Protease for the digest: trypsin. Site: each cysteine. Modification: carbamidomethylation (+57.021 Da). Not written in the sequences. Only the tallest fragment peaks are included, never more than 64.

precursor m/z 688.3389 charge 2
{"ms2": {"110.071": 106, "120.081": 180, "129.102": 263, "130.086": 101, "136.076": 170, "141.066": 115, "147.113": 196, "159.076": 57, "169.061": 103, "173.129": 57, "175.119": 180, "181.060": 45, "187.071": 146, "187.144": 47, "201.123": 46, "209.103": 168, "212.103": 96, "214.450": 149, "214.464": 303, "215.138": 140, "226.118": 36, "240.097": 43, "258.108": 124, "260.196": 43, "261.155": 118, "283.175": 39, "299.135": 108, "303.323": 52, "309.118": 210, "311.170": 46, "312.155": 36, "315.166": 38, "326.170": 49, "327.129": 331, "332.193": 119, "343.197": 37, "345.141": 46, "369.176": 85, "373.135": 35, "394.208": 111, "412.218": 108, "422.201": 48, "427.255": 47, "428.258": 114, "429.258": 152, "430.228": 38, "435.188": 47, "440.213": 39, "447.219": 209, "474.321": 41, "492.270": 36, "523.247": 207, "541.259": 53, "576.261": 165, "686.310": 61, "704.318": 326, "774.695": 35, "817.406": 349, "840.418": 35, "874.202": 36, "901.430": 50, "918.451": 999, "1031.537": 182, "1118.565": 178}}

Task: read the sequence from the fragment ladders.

The 2+ precursor ion, m/z 688.3389, has neutral mass 1374.663 Da.

y series read C-terminus first; origin at water plus a proton (19.018):
y1 147.113: +128.095 = K
y2 261.155: +114.042 = N
y3 332.193: +71.038 = A
y4 447.219: +115.026 = D
y5 576.261: +129.042 = E
y6 704.318: +128.057 = Q
y7 817.406: +113.088 = L/I
y8 918.451: +101.045 = T
y9 1031.537: +113.086 = L/I
y10 1118.565: +87.028 = S
From the last y ion up to MH+: 257.11 = perhaps A + W, or E + Q (order unknown)

From a start of one proton (1.007), the b ions read from the N-terminal end:
b? 187.071: +186.064 = perhaps W, or A + D, or E + G (order unknown)
b? 258.108: +71.037 = A
b? 345.141: +87.033 = S

Putting the steps together: [gap 186.064]ASLTLQEDANK. This is not a full sequence. I and L are not distinguished.

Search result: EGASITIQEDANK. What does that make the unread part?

The gap of 186.064 is EG, calculated 186.064.
Peptide mass: 1374.663 Da (calculated).

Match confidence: secure, 99%
Assigned peaks: 129.102 is y1-H2O, 130.086 is y1-NH3, 147.113 is y1, 159.076 is a2, 169.061 is b2-H2O, 173.129 is int SI-CO, 187.071 is b2, 187.144 is int IT-CO, 201.123 is int SI, 215.138 is int IT, 240.097 is b3-H2O, 258.108 is b3, 261.155 is y2, 315.166 is y3-NH3, 327.129 is b4-H2O, 332.193 is y3, 343.197 is int TIQ, 345.141 is b4, 373.135 is int QED, 440.213 is b5-H2O, 447.219 is y4, 541.259 is b6-H2O, 576.261 is y5, 686.310 is y6-H2O, 704.318 is y6, 817.406 is y7, 901.430 is y8-NH3, 918.451 is y8, 1031.537 is y9, 1118.565 is y10